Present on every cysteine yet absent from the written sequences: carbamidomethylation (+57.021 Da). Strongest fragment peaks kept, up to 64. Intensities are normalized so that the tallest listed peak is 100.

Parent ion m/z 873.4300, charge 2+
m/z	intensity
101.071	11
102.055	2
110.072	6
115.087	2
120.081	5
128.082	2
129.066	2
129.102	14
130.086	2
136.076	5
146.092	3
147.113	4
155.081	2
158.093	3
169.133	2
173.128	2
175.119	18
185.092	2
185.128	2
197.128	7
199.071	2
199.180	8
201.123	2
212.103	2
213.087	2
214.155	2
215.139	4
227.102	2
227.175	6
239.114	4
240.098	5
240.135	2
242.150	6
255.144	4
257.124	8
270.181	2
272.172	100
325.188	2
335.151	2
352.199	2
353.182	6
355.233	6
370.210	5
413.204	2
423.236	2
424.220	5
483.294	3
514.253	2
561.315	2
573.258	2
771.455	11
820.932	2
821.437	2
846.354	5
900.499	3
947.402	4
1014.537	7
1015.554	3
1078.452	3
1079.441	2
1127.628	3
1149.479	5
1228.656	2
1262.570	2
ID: LLQQLAMTGSEEGDPR isolated at M+1
Posterior probability: 0.90
Calculated mass: 1743.8461 Da
Share of listed intensity explained: 60%
Bonds covered: 10 of 15
Source protein: GTPase-activating protein and VPS9 domain-containing protein 1 (GAPVD1, Q14C86)
Protein's organism: Homo sapiens
Precursor neutral mass: 1744.845 Da (M+1 peak)
Fragment ions:
y(2): 272.172
y(1): 175.119
imm(Q): 101.071
a(2): 199.180
internal-QQ: 257.124
b(3): 355.233
b(2): 227.175
internal-LQ: 242.150
y(11): 1149.479
y(8): 846.354
internal-LQQ: 370.210
y(9): 947.402
y(2)-NH3: 255.144
b(4): 483.294
y(10): 1078.452
y(1)-NH3: 158.093
internal-DP-CO: 185.092
internal-LQ-CO: 214.155
internal-DP: 213.087
imm(E): 102.055
y(12): 1262.570
y(5): 573.258
internal-LA: 185.128

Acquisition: Organism(s): Homo sapiens. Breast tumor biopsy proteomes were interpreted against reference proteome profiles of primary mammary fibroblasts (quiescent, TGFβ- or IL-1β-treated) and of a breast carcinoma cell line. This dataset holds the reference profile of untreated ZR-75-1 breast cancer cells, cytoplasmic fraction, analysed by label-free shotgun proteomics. Experimental condition: strain: ZR-75-1; material: cultured breast cancer cells; health: breast carcinoma cell line; method: label-free LC-MS/MS, Q Exactive. Proteolytic enzyme: trypsin. Fragmentation | HCD.